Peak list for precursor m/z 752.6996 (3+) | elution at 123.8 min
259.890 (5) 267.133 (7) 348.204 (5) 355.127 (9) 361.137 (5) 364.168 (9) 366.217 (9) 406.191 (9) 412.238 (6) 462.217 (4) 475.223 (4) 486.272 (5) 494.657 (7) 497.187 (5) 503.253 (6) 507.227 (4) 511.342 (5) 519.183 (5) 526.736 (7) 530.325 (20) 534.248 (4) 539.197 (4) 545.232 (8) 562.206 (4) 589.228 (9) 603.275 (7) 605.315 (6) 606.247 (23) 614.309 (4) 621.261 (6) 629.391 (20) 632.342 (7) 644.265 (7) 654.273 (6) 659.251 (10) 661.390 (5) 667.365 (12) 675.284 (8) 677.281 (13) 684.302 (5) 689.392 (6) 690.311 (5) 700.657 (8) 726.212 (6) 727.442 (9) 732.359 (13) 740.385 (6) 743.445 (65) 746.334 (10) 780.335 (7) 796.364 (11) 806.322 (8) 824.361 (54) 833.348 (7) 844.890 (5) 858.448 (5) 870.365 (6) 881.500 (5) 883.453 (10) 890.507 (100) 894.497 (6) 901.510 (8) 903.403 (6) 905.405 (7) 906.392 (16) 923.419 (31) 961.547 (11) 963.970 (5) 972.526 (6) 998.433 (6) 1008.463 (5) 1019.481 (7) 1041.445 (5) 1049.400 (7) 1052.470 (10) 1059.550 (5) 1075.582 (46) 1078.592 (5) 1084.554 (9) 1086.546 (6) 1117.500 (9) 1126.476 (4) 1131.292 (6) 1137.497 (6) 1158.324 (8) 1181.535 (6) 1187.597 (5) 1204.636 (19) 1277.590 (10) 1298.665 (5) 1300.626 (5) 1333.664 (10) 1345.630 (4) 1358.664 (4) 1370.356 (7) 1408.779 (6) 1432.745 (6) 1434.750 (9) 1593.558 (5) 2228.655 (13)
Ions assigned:
y7: 890.51
y6: 743.45
b7: 824.36
y9: 1075.58
b8: 923.42
b5: 606.25
y4: 530.33
y5: 629.39
y10: 1204.64
b8-NH3: 906.39
b6: 677.28
y8: 961.55
a7: 796.36
b9: 1052.47
y11: 1333.66
b5-NH3: 589.23
b8-H2O: 905.41
y12: 1432.75
y10-NH3: 1187.60
What it could be:
1) QNAYEAFVEENAFNVEILR (99%)
Molecular formula: C101H150N26O33 | Calculated monoisotopic mass: 2255.0859 Da | Mass error: -3.9 ppm | Matched intensity: 47% | Backbone bonds with an ion: 11 of 18 | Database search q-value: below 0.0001 | Taxon: Homo sapiens | Neutral mass: 2255.077 Da | Order taken from the database: Q1-E5, E16-R19

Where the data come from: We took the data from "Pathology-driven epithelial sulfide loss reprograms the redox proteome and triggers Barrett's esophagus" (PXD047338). The material is from Homo sapiens. The sample: material: esophageal biopsy. Proteins were subjected to digestion with trypsin. Tandem mass spectra were obtained on timsTOF Pro 2.